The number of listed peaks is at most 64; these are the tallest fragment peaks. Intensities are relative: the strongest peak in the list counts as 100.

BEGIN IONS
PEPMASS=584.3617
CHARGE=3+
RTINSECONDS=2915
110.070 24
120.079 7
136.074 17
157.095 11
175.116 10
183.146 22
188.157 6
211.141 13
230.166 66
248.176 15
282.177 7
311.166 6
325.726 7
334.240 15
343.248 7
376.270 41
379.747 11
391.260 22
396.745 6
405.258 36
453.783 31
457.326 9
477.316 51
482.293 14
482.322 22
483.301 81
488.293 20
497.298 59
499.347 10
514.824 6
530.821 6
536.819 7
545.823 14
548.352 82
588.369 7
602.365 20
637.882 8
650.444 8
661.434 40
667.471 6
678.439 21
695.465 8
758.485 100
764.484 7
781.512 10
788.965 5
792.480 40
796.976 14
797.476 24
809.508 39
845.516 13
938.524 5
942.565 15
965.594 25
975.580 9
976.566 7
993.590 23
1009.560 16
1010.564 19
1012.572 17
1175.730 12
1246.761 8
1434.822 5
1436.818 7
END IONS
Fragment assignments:
  183.146 internal PL-CO
  211.141 internal PL
  230.166 whole tag
  282.177 internal PLA
  311.166 internal PVN
  343.248 b1
  376.270 y1
  379.747 y5 2+
  396.745 b5-NH3 2+
  405.258 b5 2+
  453.783 b6 2+
  477.316 y2
  482.322 b2-NH3
  488.293 b7-H2O 2+
  497.298 b7 2+
  499.347 b2
  536.819 b8-H2O 2+
  545.823 b8 2+
  548.352 y3
  602.365 b9 2+
  637.882 b10 2+
  661.434 y4
  667.471 a4
  678.439 b4-NH3
  695.465 b4
  758.485 y5
  781.512 a5
  792.480 b5-NH3
  809.508 b5
  845.516 y6
  942.565 y7
  965.594 a7
  975.580 b7-H2O
  976.566 b7-NH3
  993.590 b7
Assignment: (tmt)-LRPVNPSPLATK(tmt) 99%
Matched intensity: 69%; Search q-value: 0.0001; Source protein: FMR1 autosomal homolog 2 (Fxr2, A0A991EKZ2); Species: Mus musculus; Order not fixed by the main ion series: P3-V4

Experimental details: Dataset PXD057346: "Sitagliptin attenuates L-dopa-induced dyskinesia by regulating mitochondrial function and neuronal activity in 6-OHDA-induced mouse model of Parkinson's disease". Taxon: Mus musculus. Recorded for this sample: run type: fraction series; material: striatum; mixed conditions: vehicle + L-dopa and sitagliptin + L-dopa; fraction: fraction 01. Digestion was done with trypsin. Instrument: Orbitrap Exploris 240, HCD.